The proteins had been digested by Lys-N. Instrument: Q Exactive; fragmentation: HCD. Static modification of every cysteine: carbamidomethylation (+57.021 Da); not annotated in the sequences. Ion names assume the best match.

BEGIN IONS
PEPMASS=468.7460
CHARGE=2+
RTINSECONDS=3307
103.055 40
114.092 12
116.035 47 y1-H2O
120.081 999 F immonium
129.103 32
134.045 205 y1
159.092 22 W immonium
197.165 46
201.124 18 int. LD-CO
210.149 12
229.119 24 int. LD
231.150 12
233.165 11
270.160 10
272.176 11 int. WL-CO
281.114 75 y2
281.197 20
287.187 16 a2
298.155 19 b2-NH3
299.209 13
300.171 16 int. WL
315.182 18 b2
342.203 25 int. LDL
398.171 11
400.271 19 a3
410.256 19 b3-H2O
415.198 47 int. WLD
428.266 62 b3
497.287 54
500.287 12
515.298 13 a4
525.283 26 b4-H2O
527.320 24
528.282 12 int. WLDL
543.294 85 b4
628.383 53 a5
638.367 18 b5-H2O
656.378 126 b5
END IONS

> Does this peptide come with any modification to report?
No.

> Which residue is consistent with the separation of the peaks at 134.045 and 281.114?
The gap equals 147.069 and corresponds to phenylalanine (F), which has a residue mass of 147.068.

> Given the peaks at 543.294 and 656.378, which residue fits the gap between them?
A gap of 113.084 fits leucine or isoleucine (L/I), residue mass 113.084.

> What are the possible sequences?
KWLDLFD - high

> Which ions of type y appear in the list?
y1 and y2.

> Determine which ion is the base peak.
The m/z 120.081 peak is F immonium, meaning the immonium ion of phenylalanine.

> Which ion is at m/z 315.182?
The peak at m/z 315.182 comes from b2, that is, the first 2 residues (KW), charge 1+.

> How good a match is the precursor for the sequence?
The computed m/z is 468.7449; the error is therefore +2.3 ppm.